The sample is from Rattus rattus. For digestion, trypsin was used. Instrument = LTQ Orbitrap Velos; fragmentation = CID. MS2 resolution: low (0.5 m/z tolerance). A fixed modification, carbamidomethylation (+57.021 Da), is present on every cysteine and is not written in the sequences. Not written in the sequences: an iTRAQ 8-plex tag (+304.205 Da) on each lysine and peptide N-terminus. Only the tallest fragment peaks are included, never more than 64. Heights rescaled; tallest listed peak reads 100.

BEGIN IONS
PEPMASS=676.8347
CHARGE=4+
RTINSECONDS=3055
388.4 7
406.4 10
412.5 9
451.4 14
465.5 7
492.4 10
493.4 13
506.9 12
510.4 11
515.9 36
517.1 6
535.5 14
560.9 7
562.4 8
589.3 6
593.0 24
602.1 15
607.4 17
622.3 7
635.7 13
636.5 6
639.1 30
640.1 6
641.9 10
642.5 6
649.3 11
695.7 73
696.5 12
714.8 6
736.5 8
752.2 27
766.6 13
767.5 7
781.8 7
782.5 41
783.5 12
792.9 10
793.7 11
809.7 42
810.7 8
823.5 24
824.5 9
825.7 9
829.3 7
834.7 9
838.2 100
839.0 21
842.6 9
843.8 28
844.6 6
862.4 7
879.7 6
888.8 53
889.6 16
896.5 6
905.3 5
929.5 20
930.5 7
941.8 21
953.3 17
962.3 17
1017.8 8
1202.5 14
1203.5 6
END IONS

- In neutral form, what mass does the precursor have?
  2703.310 Da, from (m/z − 1.00728) × 4.

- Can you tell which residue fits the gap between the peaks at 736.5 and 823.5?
  Here the gap is 87.0, a match for serine (S) with its residue mass of 87.0.

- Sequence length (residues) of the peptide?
  Length: 21 residues.

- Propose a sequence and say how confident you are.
  1. TSCEFTGDILRTPVSEDM(+15.99)LGR, 99%

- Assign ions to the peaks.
  b1	406.4
y7 2+	412.5
y4	492.4
b2	493.4
y9 2+	510.4
b6 2+	515.9
y10 2+	560.9
y5-H2O	589.3
y5	607.4
y11 2+	639.1
y17 3+	641.9
y12 2+	695.7
y6	736.5
y13 2+	752.2
b4	782.5
b4 isotope	783.5
b11 2+	792.9
y14 2+	809.7
y7	823.5
y7 isotope	824.5
b12-H2O 2+	834.7
y15 2+	838.2
b12 2+	843.8
y16-H2O 2+	879.7
y16 2+	888.8
b5	929.5
b5 isotope	930.5
b14 2+	941.8
y17 2+	962.3
b8	1202.5
b8 isotope	1203.5

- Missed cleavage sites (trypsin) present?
  Number missed: 1, directly after R11.

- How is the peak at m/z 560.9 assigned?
  The peak at m/z 560.9 belongs to y10 2+, i.e. the last 10 residues (TPVSEDMLGR), charge 2+.

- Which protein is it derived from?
  V-type proton ATPase subunit B, brain isoform (Atp6v1b2, P62815, Rattus norvegicus), residues 110 to 130.

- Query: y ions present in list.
  y4, y5, y6, y7, y9, y10, y11, y12, y13, y14, y15, y16 and y17.